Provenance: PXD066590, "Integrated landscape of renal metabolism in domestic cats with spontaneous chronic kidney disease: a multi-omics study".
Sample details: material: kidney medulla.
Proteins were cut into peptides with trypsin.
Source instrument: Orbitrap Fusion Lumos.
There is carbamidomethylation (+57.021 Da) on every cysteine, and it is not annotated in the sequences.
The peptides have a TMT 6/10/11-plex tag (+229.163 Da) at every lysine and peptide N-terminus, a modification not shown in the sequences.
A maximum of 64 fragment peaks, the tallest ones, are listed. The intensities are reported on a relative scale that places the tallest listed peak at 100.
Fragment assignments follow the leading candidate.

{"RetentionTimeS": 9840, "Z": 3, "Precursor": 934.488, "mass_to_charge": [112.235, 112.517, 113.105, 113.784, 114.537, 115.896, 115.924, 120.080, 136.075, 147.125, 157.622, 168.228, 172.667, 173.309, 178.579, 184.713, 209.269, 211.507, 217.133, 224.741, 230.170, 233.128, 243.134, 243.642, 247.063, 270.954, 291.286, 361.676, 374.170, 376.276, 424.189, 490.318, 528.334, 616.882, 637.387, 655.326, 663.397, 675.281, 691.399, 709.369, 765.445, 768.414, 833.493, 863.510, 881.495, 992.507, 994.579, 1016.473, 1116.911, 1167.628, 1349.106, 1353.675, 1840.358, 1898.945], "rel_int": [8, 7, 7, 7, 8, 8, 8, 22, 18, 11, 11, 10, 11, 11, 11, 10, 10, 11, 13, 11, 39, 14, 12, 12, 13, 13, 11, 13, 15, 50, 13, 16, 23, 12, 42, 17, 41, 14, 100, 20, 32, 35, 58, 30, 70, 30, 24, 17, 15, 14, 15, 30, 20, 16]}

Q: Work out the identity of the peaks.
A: 120.080 immonium F | 136.075 immonium Y | 230.170 whole tag | 376.276 y1+ | 424.189 int PYY | 490.318 y2+ | 637.387 y3+ | 655.326 b3+ | 765.445 y4+ | 768.414 b4+ | 881.495 b5+ | 994.579 b6+ | 1353.675 b9+

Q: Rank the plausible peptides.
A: YDFLIIEDDPYYFLQFNK, 0.99

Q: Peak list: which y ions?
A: y1, y2, y3 and y4.

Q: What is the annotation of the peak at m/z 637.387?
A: The peak at m/z 637.387 belongs to y3+, i.e. the last 3 residues (FNK), charge 1+.

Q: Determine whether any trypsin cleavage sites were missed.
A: No missed cleavages.

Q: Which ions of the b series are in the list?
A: b3, b4, b5, b6 and b9.